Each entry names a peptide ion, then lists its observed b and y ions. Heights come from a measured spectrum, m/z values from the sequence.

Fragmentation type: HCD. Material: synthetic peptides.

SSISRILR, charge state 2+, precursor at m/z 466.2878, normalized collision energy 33
175.071=24.7% = b2
175.119=100.0% = y1
288.155=5.2% = b3
288.203=11.7% = y2
379.256=13.0% = y6²⁺
401.287=19.5% = y3
422.772=7.8% = y7²⁺
531.289=22.1% = b5
644.373=19.5% = b6
757.457=39.0% = b7

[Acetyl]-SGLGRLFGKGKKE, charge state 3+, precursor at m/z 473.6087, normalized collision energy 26
148.060=10.0% = y1
276.155=7.0% = y2
295.187=2.0% = y5²⁺
300.155=4.0% = b3
323.698=6.0% = y6²⁺
397.232=2.0% = y7²⁺
461.272=11.0% = y4
513.278=6.0% = b5
531.825=2.0% = y9²⁺
560.335=73.0% = y10²⁺
589.367=3.0% = y5
616.877=18.0% = y11²⁺
626.362=10.0% = b6
636.383=17.0% = b12²⁺
645.388=100.0% = y12²⁺
646.388=29.0% = y6
773.430=4.0% = b7
830.452=3.0% = b8
958.547=2.0% = b9

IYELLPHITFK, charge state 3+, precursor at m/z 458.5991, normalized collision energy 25
147.113=4.0% = y1
277.155=20.0% = b2
294.181=3.0% = y2
323.190=4.0% = y5²⁺
371.716=36.0% = y6²⁺
395.229=7.0% = y3
406.197=37.0% = b3
428.258=14.0% = y7²⁺
484.800=11.0% = y8²⁺
508.313=6.0% = y4
519.281=7.0% = b4
540.808=29.0% = b9²⁺
549.321=35.0% = y9²⁺
630.853=45.0% = y10²⁺
645.372=6.0% = y5
742.425=100.0% = y6
855.509=16.0% = y7
866.477=1.0% = b7
968.593=15.0% = y8
1097.635=2.0% = y9

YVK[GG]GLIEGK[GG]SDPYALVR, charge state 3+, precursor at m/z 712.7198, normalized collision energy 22
175.119=8.0% = y1
263.139=26.0% = b2
274.187=6.0% = y2
359.716=23.0% = y6²⁺
387.271=6.0% = y3
417.229=2.0% = y7²⁺
458.309=8.0% = y4
505.277=28.0% = b3
562.298=3.0% = b4
581.814=10.0% = y9²⁺
608.838=35.0% = b9²⁺
610.325=36.0% = y10²⁺
621.372=4.0% = y5
652.354=20.0% = b10²⁺
674.846=30.0% = y11²⁺
709.867=88.0% = b11²⁺
718.425=100.0% = y6
731.388=24.0% = y12²⁺
758.394=2.0% = b12²⁺
787.930=6.0% = y13²⁺
788.466=26.0% = b6
816.441=67.0% = y14²⁺
833.452=29.0% = y7
839.925=3.0% = b13²⁺
875.444=4.0% = b14²⁺
917.509=19.0% = b7
920.484=51.0% = y8
931.986=6.0% = b15²⁺
937.510=94.0% = y15²⁺
974.531=5.0% = b8
981.520=6.0% = b16²⁺
987.044=5.0% = y16²⁺
1162.621=1.0% = y9
1219.643=5.0% = y10
1348.686=2.0% = y11
1418.727=7.0% = b11

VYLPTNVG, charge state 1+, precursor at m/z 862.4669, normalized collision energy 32
175.108=2.0% = y2
263.139=55.0% = b2
289.151=15.0% = y3
376.223=6.0% = b3
390.198=7.0% = y4
473.276=1.0% = b4
487.251=100.0% = y5
574.324=1.0% = b5
600.335=18.0% = y6
688.366=4.0% = b6
787.435=5.0% = b7

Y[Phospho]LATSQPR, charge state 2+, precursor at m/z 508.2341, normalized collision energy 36
175.119=5.0% = y1
272.172=19.0% = y2
357.121=16.0% = b2
400.230=5.0% = y3
428.158=2.0% = b3
487.262=26.0% = y4
529.206=1.0% = b4
588.310=51.0% = y5
659.347=100.0% = y6
772.431=6.0% = y7

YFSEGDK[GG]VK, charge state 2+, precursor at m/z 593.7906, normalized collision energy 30
147.113=4.0% = y1
246.181=2.0% = y2
311.139=17.0% = b2
398.171=3.0% = b3
438.725=2.0% = y7²⁺
488.319=6.0% = y3
512.259=4.0% = y8²⁺
603.346=4.0% = y4
660.367=21.0% = y5
789.410=13.0% = y6
876.442=100.0% = y7
1023.511=15.0% = y8

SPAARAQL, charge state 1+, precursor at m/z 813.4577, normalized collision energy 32
185.092=18.0% = b2
256.129=47.0% = b3
327.166=36.0% = b4
483.267=100.0% = b5
487.299=18.0% = y4
554.305=45.0% = b6
558.336=15.0% = y5
682.363=57.0% = b7
726.426=11.0% = y7

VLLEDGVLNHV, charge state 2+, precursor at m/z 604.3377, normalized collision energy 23
118.086=1.0% = y1
213.160=70.0% = b2
255.145=3.0% = y2
326.244=17.0% = b3
369.188=7.0% = y3
455.286=11.0% = b4
482.272=15.0% = y4
498.261=37.0% = y9²⁺
545.798=9.0% = b10²⁺
554.803=11.0% = y10²⁺
570.313=7.0% = b5
581.341=5.0% = y5
627.335=2.0% = b6
638.362=26.0% = y6
726.403=5.0% = b7
753.389=40.0% = y7
882.432=61.0% = y8
995.516=100.0% = y9
1108.600=8.0% = y10

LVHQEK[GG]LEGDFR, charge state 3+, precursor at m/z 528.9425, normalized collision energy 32
175.119=14.0% = y1
213.160=8.0% = b2
322.187=100.0% = y2
350.219=19.0% = b3
425.233=9.0% = b6²⁺
437.214=5.0% = y3
478.277=9.0% = b4
481.775=5.0% = b7²⁺
489.754=4.0% = y7²⁺
494.236=57.0% = y4
546.296=3.0% = b8²⁺
607.320=20.0% = b5
623.278=83.0% = y5
686.834=28.0% = y10²⁺
736.362=48.0% = y6
849.458=12.0% = b6
978.500=6.0% = y7
1235.601=3.0% = y9

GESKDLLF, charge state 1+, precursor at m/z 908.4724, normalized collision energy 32
187.071=12.0% = b2
274.103=8.0% = b3
279.170=3.0% = y2
402.198=14.0% = b4
517.225=100.0% = b5
630.309=100.0% = b6
635.376=7.0% = y5
722.408=9.0% = y6
743.393=56.0% = b7